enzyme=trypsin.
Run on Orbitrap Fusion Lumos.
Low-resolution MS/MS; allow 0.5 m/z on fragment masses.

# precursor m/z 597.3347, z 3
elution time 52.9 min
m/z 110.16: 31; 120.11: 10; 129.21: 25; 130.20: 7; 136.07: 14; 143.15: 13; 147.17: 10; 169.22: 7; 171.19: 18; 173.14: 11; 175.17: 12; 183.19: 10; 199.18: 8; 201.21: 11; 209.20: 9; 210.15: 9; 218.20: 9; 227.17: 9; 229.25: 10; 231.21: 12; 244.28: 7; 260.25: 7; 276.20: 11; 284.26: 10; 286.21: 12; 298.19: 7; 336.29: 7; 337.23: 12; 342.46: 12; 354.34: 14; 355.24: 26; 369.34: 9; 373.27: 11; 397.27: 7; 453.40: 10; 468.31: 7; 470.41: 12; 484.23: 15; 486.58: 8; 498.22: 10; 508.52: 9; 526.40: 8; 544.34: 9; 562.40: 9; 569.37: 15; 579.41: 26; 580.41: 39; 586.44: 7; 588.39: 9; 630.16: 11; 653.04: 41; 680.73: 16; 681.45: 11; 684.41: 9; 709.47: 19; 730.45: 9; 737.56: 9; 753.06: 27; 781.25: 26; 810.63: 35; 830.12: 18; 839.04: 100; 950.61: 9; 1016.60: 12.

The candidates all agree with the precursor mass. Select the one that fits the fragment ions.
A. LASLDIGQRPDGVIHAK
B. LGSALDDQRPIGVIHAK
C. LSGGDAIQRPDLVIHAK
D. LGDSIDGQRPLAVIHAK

D fits best. Ion types: b and y; matched: 7 for A, 10 for B, 10 for C and 14 for D.

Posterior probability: 99%
Fragment assignments: 110.16 = Imm-H; 129.21 = y1-H2O; 143.15 = a2; 147.17 = y1; 171.19 = b2; 201.21 = y2-NH3; 218.20 = y2; 286.21 = b3; 337.23 = y3-H2O; 355.24 = y3; 373.27 = b4; 397.27 = y11(3+); 586.44 = y11-H2O(2+); 653.04 = y12(2+); 709.47 = y13(2+) or b14-H2O(2+); 753.06 = y14(2+); 810.63 = y15(2+); 839.04 = y16(2+)